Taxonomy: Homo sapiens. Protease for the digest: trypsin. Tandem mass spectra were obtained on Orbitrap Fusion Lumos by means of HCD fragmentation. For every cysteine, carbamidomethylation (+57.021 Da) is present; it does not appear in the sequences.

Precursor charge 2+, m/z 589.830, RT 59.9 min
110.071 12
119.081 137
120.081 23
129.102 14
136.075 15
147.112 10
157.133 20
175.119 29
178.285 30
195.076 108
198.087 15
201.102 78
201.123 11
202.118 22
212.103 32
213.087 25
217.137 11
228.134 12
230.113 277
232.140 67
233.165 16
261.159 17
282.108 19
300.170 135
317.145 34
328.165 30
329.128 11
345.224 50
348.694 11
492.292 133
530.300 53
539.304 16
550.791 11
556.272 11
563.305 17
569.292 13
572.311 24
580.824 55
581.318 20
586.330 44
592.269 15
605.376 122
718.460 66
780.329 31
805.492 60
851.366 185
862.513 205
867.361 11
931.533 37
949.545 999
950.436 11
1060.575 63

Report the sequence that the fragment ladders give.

Converting the precursor at m/z 589.830 (2+) to neutral mass gives 1177.645 Da.

Start at 19.018 (water plus a proton) and follow the y series from the C-terminus:
y1 175.119: +156.101 = R
y2 232.140: +57.021 = G
y3 345.224: +113.084 = L/I
y4 492.292: +147.068 = F
y5 605.376: +113.084 = L/I
y6 718.460: +113.084 = L/I
y7 805.492: +87.032 = S
y8 862.513: +57.021 = G
y9 949.545: +87.032 = S
Last y -> MH+ (whole peptide): 229.11 = possibly Q + T

b series from the N-terminal end, starting value H+ (1.007):
b2 230.113: +229.106 = possibly Q + T
b3 317.145: +87.032 = S

These steps get as far as <229.106>SGSLLFLGR, leaving the gaps open. L stands for leucine or isoleucine, which have the same mass.

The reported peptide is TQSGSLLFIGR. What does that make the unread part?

229.106 = TQ (calculated 229.106)
Calculated mass 1177.646 Da; observed 1177.645 Da.

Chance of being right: 0.99
Ions assigned: 175.119 y1 +R, 232.140 y2 +G, 345.224 y3 +I, 492.292 y4 +F, 605.376 y5 +L, 718.460 y6 +L, 805.492 y7 +S, 862.513 y8 +G, 949.545 y9 +S, 539.304 y10²⁺ +Q, 230.113 b2 +TQ, 317.145 b3 +S, 931.533 y9-H2O, 1060.575 y10-NH3, 530.300 y10-H2O²⁺, 212.103 b2-H2O, 213.087 b2-NH3, 556.272 b6-H2O, 202.118 a2, 580.824 precursor-H2O²⁺, 581.318 precursor-NH3²⁺, 201.123 internal-SL, 233.165 internal-LF-CO, 261.159 internal-LF, 120.081 imm(F)